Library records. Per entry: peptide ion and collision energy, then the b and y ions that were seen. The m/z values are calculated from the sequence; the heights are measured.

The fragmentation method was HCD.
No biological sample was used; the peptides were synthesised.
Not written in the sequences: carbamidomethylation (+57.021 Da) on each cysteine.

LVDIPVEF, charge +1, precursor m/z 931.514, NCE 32
166.09 3 y1
213.16 19 b2
295.13 17 y2
328.19 100 b3
394.20 5 y3
441.27 3 b4
491.25 62 y4
538.32 4 b5
604.33 3 y5
637.39 1 b6
766.43 1 b7

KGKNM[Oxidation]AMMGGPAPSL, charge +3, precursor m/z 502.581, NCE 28
132.10 21 y1
186.12 1 b2
219.13 12 y2
316.19 66 y3
428.26 1 b4
454.71 1 b8++
483.22 1 b9++
511.73 23 b10++
560.26 11 b11++
595.78 100 b12++
644.30 4 b13++
646.33 1 b6
687.82 15 b14++
777.37 2 b7
908.42 2 b8
965.44 1 b9
1022.46 4 b10
1190.55 2 b12

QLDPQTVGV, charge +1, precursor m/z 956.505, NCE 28
175.11 2 y2
242.15 5 b2
274.18 1 y3
357.18 18 b3
375.22 5 y4
454.23 12 b4
503.28 3 y5
600.34 100 y6
683.34 27 b6
715.36 10 y7
782.40 91 b7
839.43 11 b8

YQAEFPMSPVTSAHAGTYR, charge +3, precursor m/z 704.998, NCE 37
175.12 23 y1
292.13 74 b2
338.18 8 y2
352.68 9 y6++
363.17 18 b3
439.23 7 y3
496.25 19 y4
567.29 20 y5
580.30 34 y11++
623.81 20 y12++
704.35 29 y6
737.86 15 y14++
775.38 14 y7
862.42 23 y8
963.46 43 y9
1062.53 15 y10
1159.59 100 y11
1246.62 34 y12
1377.66 21 y13
1474.71 15 y14

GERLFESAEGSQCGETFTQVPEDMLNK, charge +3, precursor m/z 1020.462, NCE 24
147.11 6 y1
261.16 9 y2
343.17 2 b3
374.24 4 y3
423.70 5 y7++
505.28 4 y4
603.32 3 b5
620.31 6 y5
732.37 9 b6
754.83 2 b14++
846.40 100 y7
869.87 5 b16++
890.44 12 b8
943.40 4 b17++
945.47 26 y8
993.93 3 b18++
1057.96 7 b19++
1073.53 9 y9
1076.50 4 b10
1107.49 13 b20++
1163.53 5 b11
1174.58 34 y10
1291.59 6 b12
1321.65 7 y11
1422.69 6 y12
1637.69 3 b15

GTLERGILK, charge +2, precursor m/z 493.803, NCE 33
147.11 79 y1
159.08 12 b2
260.20 32 y2
272.16 1 b3
307.67 2 b6++
364.21 4 b7++
401.20 2 b4
414.77 15 y7++
430.30 3 y4
465.29 13 y8++
557.30 10 b5
586.40 10 y5
614.33 25 b6
715.45 27 y6
727.41 100 b7
828.53 43 y7
840.49 77 b8

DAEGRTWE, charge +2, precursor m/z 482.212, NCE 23
148.06 37 y1
187.07 76 b2
315.65 1 b6++
316.11 21 b3
334.14 8 y2
373.14 1 b4
389.18 24 y6++
408.69 6 b7++
424.70 12 y7++
435.19 3 y3
529.24 6 b5
591.29 4 y4
630.28 16 b6
648.31 89 y5
777.35 100 y6
816.36 28 b7
848.39 1 y7

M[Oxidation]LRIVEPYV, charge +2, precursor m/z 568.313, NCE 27
118.09 8 y1
261.13 14 b2
281.15 7 y2
378.20 29 y3
379.72 12 b6++
428.24 37 b7++
507.24 2 y4
509.77 3 b8++
530.31 3 b4
629.38 14 b5
758.42 100 b6
855.48 6 b7
1018.54 21 b8

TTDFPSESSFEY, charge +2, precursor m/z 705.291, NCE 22
182.08 100 y1
203.10 7 b2
311.12 18 y2
318.13 14 b3
458.19 12 y3
465.20 23 b4
562.25 7 b5
632.26 12 y5
761.30 6 y6
778.33 17 b7
865.36 8 b8
945.38 43 y8
952.39 16 b9
1099.46 19 b10
1228.50 49 b11

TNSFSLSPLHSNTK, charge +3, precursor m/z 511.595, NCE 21
147.11 1 y1
216.10 49 b2
248.16 1 y2
293.65 2 y5++
303.13 11 b3
350.19 1 y6++
362.20 1 y3
398.72 12 y7++
442.24 18 y8++
449.24 3 y4
450.20 1 b4
498.78 19 y9++
537.23 1 b5
542.29 78 y10++
586.29 4 b11++
586.29 4 y5
615.83 34 y11++
659.34 100 y12++
693.84 1 b13++
716.36 10 y13++
737.35 1 b7
796.43 7 y7
883.46 4 y8
996.55 1 y9
1083.58 1 y10
1171.57 1 b11